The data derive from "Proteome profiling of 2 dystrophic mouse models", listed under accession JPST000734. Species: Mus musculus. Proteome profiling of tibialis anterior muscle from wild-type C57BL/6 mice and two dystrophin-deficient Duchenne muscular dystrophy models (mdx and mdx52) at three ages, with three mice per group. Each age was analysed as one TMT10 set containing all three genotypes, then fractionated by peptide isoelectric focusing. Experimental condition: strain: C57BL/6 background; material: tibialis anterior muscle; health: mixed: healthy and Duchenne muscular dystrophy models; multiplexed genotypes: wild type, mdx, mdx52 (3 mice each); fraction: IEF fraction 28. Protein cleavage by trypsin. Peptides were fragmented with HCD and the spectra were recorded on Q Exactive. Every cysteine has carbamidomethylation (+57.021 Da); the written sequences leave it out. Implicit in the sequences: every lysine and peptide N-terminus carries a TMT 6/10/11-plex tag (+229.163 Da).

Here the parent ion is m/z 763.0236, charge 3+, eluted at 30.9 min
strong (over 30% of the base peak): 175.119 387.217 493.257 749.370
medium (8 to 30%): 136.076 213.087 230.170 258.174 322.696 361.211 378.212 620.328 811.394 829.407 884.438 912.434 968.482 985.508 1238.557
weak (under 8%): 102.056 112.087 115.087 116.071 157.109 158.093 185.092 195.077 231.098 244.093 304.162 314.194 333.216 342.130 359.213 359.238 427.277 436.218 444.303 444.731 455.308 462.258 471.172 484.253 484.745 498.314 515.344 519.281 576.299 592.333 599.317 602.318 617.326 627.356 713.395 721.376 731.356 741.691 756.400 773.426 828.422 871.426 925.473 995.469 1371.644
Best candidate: MTGTEYM(+15.99)QDPDEEALRR
Reliability: confident, 99%
Mods: oxidation on M7; Formula: C91[13C]4H152N25[15N]O35S2; Precursor mass error: +1.3 ppm; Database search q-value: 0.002; Protein's organism: Mus musculus; Termini: one end was not made by the enzyme
Peaks accounted for:
mz,ion
493.257,y8^2
387.217,y6^2
175.119,y1
749.370,b5
230.170,cleaved tag
136.076,imm. Y
258.174,y4^2
378.212,y6-H2O^2
1238.557,b9-CH4SO
912.434,b6
213.087,internal DP
361.211,b1
322.696,y5^2
620.328,b4
985.508,y8
884.438,a6
968.482,y8-NH3
741.691,precursor-CH4SO^3
498.314,y4-NH3
314.194,y2-NH3
462.258,b2
112.087,imm. R-NH3
484.745,y8-NH3^2
871.426,y7-NH3
333.216,a1
342.130,internal PDE
721.376,a5
756.400,y6-NH3
627.356,y5-NH3
519.281,b3
185.092,internal DP-CO
444.731,y7^2
158.093,y1-NH3
602.318,b4-H2O
157.109,y1-H2O
592.333,a4
427.277,y3-NH3
471.172,internal PDEE
773.426,y6
484.253,y8-H2O^2
995.469,b7-CH4SO
244.093,internal QD
515.344,y4
731.356,b5-H2O
102.056,imm. E
444.303,y3
231.098,internal TE
436.218,y7-NH3^2